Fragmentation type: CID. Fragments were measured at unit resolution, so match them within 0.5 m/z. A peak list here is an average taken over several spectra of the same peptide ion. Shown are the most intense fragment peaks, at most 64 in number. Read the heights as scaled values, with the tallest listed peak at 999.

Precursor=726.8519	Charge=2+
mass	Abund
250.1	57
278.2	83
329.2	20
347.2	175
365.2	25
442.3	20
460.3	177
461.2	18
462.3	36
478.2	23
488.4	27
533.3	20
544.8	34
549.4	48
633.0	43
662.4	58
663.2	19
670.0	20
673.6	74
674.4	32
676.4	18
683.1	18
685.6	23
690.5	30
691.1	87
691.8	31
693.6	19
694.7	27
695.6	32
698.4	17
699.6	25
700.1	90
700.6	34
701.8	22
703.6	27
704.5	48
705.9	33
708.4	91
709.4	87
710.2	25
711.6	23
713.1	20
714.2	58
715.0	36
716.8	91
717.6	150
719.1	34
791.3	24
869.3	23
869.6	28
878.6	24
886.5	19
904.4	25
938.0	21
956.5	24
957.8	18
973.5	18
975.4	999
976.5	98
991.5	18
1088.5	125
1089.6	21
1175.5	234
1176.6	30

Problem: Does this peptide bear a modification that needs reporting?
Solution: No.

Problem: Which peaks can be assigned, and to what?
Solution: 462.3 [y4+], 549.4 [y5+], 878.6 [y8+], 975.4 [y9+], 488.4 [y9++], 1088.5 [y10+], 544.8 [y10++], 1175.5 [y11+], 278.2 [b2+], 365.2 [b3+], 478.2 [b4+], 904.4 [b8+], 991.5 [b9+], 347.2 [b3-H2O+], 460.3 [b4-H2O+], 886.5 [b8-H2O+], 973.5 [b9-H2O+], 250.1 [a2+], 976.5 [y9+ isotope], 1089.6 [y10+ isotope], 1176.6 [y11+ isotope]

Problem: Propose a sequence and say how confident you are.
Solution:
#1 NYSLPSELSSEAR (99%)